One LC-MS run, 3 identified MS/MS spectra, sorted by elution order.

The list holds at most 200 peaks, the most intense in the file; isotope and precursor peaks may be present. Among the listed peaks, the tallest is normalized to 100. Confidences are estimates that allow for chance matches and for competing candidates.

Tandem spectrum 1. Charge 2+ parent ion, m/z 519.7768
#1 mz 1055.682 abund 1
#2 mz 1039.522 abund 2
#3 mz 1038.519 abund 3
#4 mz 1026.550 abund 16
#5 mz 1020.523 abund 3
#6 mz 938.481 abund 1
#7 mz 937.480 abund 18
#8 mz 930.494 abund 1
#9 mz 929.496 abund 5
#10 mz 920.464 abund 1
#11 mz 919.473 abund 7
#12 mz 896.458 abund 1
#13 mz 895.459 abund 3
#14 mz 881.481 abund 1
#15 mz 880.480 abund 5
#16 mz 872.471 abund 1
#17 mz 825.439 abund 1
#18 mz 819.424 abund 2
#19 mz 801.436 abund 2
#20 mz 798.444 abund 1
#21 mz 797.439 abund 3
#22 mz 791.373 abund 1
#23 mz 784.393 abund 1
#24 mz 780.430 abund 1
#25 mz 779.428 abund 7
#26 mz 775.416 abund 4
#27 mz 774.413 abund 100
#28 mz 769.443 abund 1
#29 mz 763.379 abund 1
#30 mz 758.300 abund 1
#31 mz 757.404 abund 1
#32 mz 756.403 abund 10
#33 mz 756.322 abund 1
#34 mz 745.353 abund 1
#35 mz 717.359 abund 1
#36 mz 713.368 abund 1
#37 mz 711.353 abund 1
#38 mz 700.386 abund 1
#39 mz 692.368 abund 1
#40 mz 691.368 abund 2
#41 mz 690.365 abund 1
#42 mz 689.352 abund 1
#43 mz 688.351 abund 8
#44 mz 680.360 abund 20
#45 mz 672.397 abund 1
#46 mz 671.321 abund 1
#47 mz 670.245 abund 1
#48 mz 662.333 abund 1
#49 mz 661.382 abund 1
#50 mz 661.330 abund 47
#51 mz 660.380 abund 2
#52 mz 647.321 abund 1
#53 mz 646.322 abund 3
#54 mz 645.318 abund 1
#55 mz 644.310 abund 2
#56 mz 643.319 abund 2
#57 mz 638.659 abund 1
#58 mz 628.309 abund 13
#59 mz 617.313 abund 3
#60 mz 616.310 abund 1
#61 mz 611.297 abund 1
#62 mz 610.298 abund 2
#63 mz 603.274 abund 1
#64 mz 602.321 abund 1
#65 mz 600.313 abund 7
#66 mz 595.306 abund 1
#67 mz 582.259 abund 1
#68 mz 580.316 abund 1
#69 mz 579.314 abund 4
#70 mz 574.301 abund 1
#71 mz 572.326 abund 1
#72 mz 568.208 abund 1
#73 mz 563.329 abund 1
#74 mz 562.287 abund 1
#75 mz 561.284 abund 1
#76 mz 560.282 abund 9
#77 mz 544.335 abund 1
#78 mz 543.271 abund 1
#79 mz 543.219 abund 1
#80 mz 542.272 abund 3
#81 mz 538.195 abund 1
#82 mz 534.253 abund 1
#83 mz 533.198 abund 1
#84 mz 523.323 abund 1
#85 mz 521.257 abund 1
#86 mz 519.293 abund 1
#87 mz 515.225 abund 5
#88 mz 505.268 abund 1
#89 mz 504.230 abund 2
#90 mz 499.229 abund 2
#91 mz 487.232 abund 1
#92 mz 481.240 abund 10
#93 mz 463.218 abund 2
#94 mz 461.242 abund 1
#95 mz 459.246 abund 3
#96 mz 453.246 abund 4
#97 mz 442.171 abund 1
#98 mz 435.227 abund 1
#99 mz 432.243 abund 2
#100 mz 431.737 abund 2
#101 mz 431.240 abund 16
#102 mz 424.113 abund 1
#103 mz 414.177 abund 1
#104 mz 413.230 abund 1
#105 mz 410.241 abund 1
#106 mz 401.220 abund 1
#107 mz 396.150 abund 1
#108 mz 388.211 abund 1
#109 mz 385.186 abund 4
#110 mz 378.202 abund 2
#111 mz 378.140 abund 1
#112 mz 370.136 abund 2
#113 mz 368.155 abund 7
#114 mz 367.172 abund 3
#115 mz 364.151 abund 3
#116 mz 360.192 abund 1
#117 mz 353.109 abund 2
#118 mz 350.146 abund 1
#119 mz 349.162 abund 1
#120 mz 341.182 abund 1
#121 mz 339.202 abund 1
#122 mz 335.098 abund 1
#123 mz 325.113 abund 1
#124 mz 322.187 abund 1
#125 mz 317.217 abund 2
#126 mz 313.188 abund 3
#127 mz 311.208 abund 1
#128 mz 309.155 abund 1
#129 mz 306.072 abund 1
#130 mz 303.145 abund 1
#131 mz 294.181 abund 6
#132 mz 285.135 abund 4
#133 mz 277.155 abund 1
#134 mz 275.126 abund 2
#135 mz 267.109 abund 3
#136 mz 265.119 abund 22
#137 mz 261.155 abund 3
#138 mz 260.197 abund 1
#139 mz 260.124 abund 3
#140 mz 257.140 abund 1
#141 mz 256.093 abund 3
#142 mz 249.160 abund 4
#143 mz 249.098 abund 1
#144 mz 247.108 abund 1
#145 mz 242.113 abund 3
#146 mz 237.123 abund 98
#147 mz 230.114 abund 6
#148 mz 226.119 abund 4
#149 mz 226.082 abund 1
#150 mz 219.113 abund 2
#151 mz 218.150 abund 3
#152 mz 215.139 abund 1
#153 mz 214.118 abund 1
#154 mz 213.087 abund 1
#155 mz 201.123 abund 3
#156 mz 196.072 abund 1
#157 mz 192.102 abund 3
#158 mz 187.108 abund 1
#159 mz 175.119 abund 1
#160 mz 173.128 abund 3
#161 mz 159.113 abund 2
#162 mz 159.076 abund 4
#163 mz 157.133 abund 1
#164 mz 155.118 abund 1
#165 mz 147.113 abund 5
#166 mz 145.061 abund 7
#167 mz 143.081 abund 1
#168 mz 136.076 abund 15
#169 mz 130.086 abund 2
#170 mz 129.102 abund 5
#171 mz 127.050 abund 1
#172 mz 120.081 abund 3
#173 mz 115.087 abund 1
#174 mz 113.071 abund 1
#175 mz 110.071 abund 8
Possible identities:
* TGTVTFDVAK [0.90]
Stretches of unproven order: T1-G2, F6-D7
Peak annotations: {"680.360": "y6+", "779.428": "y7+", "147.113": "y1+", "880.480": "y8+", "129.102": "y1-H2O+", "579.314": "y5+", "159.076": "b2+", "120.081": "imm. F", "201.123": "y2-NH3+", "242.113": "b3-H2O+", "260.124": "b3+", "218.150": "y2+", "130.086": "y1-NH3+", "317.217": "y3+", "341.182": "b4-H2O+", "562.287": "y5-NH3+", "920.464": "y9-NH3+", "780.430": "y7+ isotope", "881.481": "y8+ isotope", "580.316": "y5+ isotope"}

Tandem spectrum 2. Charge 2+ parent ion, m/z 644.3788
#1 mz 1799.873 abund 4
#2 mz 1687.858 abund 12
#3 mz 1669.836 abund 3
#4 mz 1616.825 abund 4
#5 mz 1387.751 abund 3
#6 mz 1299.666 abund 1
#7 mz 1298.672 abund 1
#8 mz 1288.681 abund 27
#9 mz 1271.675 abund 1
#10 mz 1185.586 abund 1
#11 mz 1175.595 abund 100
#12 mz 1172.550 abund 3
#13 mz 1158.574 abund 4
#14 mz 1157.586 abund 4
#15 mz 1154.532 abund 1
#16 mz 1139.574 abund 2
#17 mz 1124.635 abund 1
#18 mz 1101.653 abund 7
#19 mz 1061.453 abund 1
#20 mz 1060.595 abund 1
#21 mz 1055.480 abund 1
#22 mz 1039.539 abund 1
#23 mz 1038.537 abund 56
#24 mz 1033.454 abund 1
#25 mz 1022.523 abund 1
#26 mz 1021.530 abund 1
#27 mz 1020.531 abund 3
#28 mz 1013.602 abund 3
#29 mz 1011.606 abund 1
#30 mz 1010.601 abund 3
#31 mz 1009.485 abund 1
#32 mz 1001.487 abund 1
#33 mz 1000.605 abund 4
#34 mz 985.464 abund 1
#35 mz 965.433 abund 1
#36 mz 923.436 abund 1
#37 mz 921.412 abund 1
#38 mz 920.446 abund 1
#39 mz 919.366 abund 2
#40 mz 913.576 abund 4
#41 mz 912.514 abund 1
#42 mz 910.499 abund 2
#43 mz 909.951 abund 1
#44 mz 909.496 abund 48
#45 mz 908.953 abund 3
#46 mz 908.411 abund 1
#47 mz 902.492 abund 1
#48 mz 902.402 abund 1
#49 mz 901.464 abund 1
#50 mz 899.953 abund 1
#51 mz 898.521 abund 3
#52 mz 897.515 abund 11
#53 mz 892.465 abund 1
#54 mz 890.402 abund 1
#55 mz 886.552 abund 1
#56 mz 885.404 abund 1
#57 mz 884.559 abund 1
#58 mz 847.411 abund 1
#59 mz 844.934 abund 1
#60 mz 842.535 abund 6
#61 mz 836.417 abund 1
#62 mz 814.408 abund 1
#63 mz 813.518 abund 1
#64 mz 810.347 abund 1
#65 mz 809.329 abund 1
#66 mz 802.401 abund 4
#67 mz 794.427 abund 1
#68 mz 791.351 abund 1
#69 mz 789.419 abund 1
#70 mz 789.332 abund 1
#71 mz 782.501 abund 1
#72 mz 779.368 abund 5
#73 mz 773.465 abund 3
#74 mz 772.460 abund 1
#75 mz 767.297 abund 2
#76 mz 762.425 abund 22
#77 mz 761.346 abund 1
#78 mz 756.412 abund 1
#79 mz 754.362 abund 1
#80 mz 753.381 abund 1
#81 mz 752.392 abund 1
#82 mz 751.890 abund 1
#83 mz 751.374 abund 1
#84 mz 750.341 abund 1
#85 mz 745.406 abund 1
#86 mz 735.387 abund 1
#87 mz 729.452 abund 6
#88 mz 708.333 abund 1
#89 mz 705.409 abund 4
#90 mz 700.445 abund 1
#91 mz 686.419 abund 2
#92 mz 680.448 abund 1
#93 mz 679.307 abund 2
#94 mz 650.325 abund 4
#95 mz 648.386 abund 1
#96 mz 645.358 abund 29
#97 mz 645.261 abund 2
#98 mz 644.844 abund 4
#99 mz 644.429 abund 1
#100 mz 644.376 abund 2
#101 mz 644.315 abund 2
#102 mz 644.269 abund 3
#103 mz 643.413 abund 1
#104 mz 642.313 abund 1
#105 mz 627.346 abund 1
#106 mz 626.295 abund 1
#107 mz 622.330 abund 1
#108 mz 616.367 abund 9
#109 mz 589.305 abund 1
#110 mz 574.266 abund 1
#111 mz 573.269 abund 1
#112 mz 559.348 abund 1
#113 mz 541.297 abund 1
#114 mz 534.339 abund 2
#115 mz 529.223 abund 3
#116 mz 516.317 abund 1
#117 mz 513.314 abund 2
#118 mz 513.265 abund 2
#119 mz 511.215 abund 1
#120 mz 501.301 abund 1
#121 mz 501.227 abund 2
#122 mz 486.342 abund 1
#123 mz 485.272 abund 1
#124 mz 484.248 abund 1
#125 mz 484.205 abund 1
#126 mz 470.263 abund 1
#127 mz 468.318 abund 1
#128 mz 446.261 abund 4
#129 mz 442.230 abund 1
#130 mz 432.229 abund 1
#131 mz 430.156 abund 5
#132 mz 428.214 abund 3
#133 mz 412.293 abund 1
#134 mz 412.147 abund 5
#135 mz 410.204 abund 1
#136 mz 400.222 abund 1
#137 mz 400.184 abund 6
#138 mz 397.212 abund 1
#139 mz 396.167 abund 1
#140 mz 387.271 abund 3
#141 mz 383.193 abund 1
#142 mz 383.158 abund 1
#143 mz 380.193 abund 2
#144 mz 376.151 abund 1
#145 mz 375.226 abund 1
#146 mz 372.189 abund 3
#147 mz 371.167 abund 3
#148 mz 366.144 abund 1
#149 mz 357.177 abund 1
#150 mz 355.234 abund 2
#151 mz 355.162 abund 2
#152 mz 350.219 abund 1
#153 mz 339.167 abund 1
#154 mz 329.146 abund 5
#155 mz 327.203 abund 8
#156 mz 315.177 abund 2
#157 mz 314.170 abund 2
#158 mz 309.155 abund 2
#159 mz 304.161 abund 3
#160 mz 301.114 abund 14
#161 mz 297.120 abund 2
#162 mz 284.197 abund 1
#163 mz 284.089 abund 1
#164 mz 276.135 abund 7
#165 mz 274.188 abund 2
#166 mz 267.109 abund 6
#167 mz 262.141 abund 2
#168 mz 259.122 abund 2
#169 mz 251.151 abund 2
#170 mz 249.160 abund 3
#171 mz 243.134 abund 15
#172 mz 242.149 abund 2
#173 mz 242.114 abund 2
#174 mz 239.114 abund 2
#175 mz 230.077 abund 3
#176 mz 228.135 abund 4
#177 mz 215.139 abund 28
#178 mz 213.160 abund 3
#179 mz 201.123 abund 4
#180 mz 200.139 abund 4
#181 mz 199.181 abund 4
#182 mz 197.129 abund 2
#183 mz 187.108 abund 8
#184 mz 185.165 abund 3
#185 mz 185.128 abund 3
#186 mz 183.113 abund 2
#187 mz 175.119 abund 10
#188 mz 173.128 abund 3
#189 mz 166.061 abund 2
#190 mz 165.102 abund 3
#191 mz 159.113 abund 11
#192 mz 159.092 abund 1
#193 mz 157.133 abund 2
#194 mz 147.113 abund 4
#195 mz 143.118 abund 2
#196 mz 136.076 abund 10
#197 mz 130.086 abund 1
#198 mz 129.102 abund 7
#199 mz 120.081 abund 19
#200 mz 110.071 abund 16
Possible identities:
* SVTSALIGIAIDK [0.90]
Stretches of unproven order: S1-V2
Peak annotations: {"159.113": "a2+", "616.367": "y6+", "187.108": "b2+", "1101.653": "y11+", "129.102": "y1-H2O+", "842.535": "y8+", "729.452": "y7+", "913.576": "y9+", "147.113": "y1+", "1000.605": "y10+", "446.261": "y4+", "428.214": "b5-H2O+", "644.376": "prec++", "262.141": "y2+", "130.086": "y1-NH3+", "357.177": "b4-H2O+", "375.226": "y3+", "541.297": "b6-H2O+", "559.348": "y5+"}

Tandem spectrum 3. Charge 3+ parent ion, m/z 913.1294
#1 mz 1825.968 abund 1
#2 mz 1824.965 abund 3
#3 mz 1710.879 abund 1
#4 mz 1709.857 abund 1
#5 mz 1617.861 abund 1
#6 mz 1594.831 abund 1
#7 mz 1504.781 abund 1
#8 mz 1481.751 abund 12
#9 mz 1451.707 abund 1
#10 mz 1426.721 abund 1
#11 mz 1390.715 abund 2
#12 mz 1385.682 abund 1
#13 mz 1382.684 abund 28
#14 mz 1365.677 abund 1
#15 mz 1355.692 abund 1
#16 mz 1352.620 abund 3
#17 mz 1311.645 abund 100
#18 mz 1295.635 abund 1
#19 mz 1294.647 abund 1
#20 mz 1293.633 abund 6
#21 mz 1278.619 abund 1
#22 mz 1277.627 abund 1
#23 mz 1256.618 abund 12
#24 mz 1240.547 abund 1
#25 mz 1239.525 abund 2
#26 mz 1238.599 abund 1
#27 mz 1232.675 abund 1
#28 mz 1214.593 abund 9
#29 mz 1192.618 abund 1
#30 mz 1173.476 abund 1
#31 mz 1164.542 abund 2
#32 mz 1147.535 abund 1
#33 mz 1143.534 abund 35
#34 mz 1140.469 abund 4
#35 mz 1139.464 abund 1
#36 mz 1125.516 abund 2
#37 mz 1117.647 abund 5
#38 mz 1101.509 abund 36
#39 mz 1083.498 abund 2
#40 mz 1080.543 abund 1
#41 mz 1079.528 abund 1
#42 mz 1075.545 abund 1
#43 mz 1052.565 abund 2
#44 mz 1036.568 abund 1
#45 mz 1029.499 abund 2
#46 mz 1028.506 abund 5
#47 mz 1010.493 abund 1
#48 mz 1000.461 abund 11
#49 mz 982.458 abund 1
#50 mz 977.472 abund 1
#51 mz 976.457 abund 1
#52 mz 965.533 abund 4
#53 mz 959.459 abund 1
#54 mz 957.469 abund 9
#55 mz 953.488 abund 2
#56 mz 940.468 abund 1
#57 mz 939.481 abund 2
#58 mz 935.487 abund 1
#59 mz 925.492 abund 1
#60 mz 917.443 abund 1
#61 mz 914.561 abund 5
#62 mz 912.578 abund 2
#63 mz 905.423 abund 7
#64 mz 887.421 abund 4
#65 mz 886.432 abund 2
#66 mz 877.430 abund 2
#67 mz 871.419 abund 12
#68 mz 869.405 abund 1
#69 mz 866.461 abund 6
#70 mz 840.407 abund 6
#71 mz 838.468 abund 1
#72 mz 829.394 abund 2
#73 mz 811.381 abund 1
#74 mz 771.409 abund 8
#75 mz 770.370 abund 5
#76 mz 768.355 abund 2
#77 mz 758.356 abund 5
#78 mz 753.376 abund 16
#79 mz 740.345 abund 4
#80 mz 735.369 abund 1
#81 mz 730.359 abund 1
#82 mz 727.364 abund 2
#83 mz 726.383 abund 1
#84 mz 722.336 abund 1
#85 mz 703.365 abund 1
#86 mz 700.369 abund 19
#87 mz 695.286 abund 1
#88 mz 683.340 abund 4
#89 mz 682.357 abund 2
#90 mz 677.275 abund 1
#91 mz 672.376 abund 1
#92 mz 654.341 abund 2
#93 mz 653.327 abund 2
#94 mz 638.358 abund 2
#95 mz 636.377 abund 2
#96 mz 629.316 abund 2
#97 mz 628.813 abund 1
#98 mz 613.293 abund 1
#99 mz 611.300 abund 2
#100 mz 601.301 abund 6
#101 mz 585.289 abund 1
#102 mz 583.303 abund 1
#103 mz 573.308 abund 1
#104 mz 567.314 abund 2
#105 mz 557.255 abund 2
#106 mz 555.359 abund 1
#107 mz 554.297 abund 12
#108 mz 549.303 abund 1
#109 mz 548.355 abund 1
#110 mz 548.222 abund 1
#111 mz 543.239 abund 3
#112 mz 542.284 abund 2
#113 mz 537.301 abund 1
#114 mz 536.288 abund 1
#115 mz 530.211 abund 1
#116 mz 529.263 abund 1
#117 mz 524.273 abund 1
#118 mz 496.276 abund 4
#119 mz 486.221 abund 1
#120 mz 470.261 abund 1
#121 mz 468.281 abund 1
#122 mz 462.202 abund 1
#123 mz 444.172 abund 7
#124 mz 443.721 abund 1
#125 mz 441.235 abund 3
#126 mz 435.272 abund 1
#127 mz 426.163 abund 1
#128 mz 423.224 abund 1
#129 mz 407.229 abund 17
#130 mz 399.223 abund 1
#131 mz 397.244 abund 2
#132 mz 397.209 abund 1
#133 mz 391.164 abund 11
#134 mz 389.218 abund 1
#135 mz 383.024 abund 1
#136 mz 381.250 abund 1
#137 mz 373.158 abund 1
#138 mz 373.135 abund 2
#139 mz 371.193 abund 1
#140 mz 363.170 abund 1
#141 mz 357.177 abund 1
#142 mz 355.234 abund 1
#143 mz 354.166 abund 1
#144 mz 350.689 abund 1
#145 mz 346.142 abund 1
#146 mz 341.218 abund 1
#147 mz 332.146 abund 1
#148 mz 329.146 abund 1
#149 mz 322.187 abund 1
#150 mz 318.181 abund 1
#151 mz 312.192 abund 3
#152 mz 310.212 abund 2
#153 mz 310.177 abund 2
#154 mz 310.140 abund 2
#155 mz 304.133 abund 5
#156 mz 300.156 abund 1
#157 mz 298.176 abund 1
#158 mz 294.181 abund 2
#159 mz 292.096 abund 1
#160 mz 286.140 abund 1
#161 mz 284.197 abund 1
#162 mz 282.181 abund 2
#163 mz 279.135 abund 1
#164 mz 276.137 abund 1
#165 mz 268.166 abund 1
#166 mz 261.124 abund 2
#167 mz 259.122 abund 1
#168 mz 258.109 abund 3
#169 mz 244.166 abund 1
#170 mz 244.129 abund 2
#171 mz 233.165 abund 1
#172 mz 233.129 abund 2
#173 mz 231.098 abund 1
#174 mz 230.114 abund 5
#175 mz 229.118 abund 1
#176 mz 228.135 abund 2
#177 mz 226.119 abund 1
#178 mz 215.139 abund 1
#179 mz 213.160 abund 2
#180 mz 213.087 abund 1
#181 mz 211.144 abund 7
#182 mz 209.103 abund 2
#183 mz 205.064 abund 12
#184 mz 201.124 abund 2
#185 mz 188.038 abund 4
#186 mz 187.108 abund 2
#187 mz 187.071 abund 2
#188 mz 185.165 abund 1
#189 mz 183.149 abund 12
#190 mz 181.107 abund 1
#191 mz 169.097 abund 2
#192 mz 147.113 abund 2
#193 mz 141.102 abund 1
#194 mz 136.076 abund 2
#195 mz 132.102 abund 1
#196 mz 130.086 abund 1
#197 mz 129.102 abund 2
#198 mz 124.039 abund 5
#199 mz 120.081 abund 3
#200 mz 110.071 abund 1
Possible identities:
* GM[Oxidation]VSPLVADAADIVAPITETSEFPYK [0.99]
Stretches of unproven order: G1-M2, P5-L6
Peak annotations: {"1311.645": "y11+", "1101.509": "y9+", "1143.534": "b12+", "1382.684": "y12+", "700.369": "b7+", "407.229": "y3+", "205.064": "b2+", "183.149": "int(PL-CO)", "554.297": "y4+", "1256.618": "b13+", "1481.751": "y13+", "871.419": "y7+", "391.164": "b4+", "1000.461": "y8+", "1214.593": "y10+", "957.469": "b10+", "771.409": "b8+", "211.144": "int(PL)", "601.301": "b6+", "1293.633": "y11-H2O+", "304.133": "b3+", "770.370": "y6+", "1028.506": "b11+", "496.276": "int(PLVAD)", "683.340": "y5+", "312.192": "int(PIT)", "258.109": "int(ADA)", "120.081": "imm. F", "441.235": "int(PITE)", "147.113": "y1+", "886.432": "b9+", "187.108": "int(VS)", "542.284": "int(PITET)", "629.316": "int(PITETS)", "169.097": "int(AP)", "373.135": "int(DAAD)", "201.124": "int(DI-CO)", "310.212": "int(PLV)", "129.102": "y1-H2O+", "136.076": "imm. Y", "261.124": "int(PY)", "233.129": "int(PY-CO)", "187.071": "int(AD)", "282.181": "int(API)", "682.357": "b7-H2O+", "294.181": "int(PIT-H2O)", "213.160": "int(LV)", "310.177": "y2+", "1125.516": "b12-H2O+", "1083.498": "y9-H2O+", "567.314": "int(PLVADA)", "397.244": "int(VSPL)", "141.102": "int(AP-CO)", "982.458": "y8-H2O+", "1238.599": "b13-H2O+", "381.250": "int(PLVA)", "1426.721": "b15+", "229.118": "int(DI)", "298.176": "int(SPL)", "231.098": "int(TE)", "537.301": "b6-CH4SO+", "672.376": "a7+", "1010.493": "b11-H2O+", "1192.618": "b13-CH4SO+", "286.140": "int(VAD)", "130.086": "y1-NH3+", "215.139": "int(IT)", "1294.647": "y11-H2O+ isotope", "1355.692": "b14+", "213.087": "int(TE-H2O)", "399.223": "int(LVAD)", "329.146": "int(ADAA)", "363.170": "a4+", "300.156": "int(ADI)", "276.137": "a3+", "185.165": "int(LV-CO)", "1709.857": "y15+", "268.166": "int(VAP)", "357.177": "int(VADA)", "284.197": "int(LVA)", "371.193": "int(AADI)", "536.288": "y4-H2O+", "332.146": "int(TET)", "573.308": "a6+", "389.218": "y3-H2O+", "1594.831": "y14+"}

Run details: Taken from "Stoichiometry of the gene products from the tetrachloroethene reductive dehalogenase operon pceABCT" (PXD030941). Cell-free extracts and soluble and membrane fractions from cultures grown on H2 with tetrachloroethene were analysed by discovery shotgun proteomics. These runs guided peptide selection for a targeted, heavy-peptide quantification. Digest: trypsin. Spectra from Orbitrap Exploris 480.